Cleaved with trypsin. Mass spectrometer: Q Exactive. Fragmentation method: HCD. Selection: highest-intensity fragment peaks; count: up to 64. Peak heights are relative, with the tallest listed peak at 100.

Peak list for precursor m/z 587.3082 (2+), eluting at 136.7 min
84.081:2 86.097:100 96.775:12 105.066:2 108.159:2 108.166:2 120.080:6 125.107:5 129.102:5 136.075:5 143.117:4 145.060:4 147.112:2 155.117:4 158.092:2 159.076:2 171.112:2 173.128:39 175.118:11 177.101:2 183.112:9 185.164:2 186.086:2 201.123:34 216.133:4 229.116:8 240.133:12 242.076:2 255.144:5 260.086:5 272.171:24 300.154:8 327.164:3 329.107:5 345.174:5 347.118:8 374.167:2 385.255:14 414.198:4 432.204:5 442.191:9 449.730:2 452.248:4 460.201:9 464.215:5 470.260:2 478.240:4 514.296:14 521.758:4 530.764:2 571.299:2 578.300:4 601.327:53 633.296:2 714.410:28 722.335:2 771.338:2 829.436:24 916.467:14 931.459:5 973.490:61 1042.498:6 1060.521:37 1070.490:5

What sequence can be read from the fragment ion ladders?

With a charge of 2+, the precursor at m/z 587.3082 amounts to 1172.602 Da as a neutral molecule.

y fragments, read from the C-terminus, starting with one water and one proton (19.018):
y1 175.118: +156.100 = R
y2 272.171: +97.053 = P
y3 385.255: +113.084 = L/I
y4 514.296: +129.041 = E
y5 601.327: +87.031 = S
y6 714.410: +113.083 = L/I
y7 829.436: +115.026 = D
y8 916.467: +87.031 = S
y9 973.490: +57.023 = G
y10 1060.521: +87.031 = S
Interval from the last y ion to the full peptide (MH+): 113.09 = L/I

Starting from a proton (1.007), the b series reads from the N-terminus:
b2 201.123: +200.116 = a gap that fits L/I + S, or T + V (order open)
b4 345.174: +144.051 = a gap that fits G + S (order open)
b5 460.201: +115.027 = D

The matching sequence is LSGSDLSELPR, which has a calculated mass of 1172.604 Da. Caveat: nothing in these steps tells L from I.

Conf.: secure
Ions assigned: 86.097 -> imm(L/I), 145.060 -> SG internal, 158.092 -> y_1-NH3, 173.128 -> a_2, 175.118 -> y_1, 183.112 -> b_2-H2O, 201.123 -> b_2, 229.116 -> DL internal, 240.133 -> b_3-H2O, 242.076 -> GSD-H2O internal, 255.144 -> y_2-NH3, 260.086 -> GSD internal, 272.171 -> y_2, 327.164 -> b_4-H2O, 345.174 -> b_4, 347.118 -> SGSD internal, 385.255 -> y_3, 432.204 -> a_5, 442.191 -> b_5-H2O, 449.730 -> y_8-H2O(2+), 460.201 -> b_5, 478.240 -> y_9-H2O(2+), 514.296 -> y_4, 521.758 -> y_10-H2O(2+), 530.764 -> y_10(2+), 578.300 -> prec-H2O(2+), 601.327 -> y_5, 714.410 -> y_6, 829.436 -> y_7, 916.467 -> y_8, 973.490 -> y_9, 1060.521 -> y_10